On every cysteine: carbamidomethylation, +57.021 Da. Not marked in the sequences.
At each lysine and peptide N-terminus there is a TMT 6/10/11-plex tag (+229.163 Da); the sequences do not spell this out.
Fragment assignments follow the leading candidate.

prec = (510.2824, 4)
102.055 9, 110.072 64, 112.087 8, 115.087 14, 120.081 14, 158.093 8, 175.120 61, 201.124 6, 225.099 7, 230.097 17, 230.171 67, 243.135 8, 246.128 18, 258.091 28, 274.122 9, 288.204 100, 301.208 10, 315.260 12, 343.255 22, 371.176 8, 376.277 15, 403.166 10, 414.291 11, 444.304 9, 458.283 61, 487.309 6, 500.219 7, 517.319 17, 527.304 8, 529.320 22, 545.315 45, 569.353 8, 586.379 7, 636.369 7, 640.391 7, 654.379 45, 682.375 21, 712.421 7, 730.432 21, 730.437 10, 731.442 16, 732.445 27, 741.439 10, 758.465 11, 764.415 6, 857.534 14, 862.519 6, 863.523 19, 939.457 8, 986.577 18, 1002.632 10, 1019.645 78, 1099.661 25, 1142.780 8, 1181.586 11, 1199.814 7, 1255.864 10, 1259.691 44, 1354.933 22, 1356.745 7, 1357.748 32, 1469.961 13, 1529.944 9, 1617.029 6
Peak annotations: 175.120: y(1) +R | 444.304: y(3) +LR | 586.379: y(5) +AA | 758.465: y(7) +TA | 857.534: y(8) +V | 986.577: y(9) +E | 1099.661: y(10) +L | 1259.691: y(11) +C | 1356.745: y(12) +P | 343.255: b(1) +L | 458.283: b(2) +D | 545.315: b(3) +S | 682.375: b(4) +H | 939.457: b(6) +PC | 1181.586: b(8) +LE | 158.093: y(1)-NH3 | 569.353: y(5)-NH3 | 640.391: y(6)-NH3 | 741.439: y(7)-NH3 | 527.304: b(3)-H2O | 315.260: a(1) | 517.319: a(3) | 654.379: a(4) | 371.176: internal-PCL | 403.166: internal-CLE | 500.219: internal-PCLE | 102.055: immonium E | 110.072: immonium H | 112.087: immonium R-NH3 | 230.171: whole tag
Likeliest peptide: LDSHPCLEVTAAALRR
Confidence: near certain, 99%
Not ruled out: -
Precursor error: +0.6 ppm
Explained intensity: 52%
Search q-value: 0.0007
Protein's organism: Homo sapiens
Neutral mass: 2037.100 Da

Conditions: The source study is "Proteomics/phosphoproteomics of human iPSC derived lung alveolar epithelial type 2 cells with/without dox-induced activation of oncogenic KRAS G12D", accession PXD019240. Sample from Homo sapiens. Sample conditions: strain: iPSC line with NKX2-1 GFP and SFTPC tdTomato reporters; material: iPSC-derived alveolar epithelial type 2 cells; genotype: doxycycline-inducible KRAS G12D in AAVS1; extract: whole proteome; tmt mix: doxycycline vs vehicle. Proteolysis: trypsin. The mass spectrometer was Q Exactive HF-X. Processing: isotope clusters collapsed and converted to charge 1; other peaks left as measured.